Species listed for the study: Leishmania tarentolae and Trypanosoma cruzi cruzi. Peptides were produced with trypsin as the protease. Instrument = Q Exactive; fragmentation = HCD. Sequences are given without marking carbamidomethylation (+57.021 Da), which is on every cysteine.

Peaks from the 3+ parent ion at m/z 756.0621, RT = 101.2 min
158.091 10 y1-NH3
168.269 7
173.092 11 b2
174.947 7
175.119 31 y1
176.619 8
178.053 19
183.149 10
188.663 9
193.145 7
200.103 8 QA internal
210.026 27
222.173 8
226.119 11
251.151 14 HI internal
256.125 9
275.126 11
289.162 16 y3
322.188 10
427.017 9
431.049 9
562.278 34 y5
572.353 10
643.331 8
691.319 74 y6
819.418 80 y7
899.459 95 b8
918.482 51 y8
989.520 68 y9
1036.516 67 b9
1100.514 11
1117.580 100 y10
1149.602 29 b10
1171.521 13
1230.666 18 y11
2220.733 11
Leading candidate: TADNRIIDHIQAVKECIGGR
How sure: firm, 99%
Other candidates: n/a
Chemical formula: C94H160N32O31S; Calculated mass: 2265.1648 Da; Explained intensity: 77%; Bonds covered: 11 of 19; Observed mass: 2265.164 Da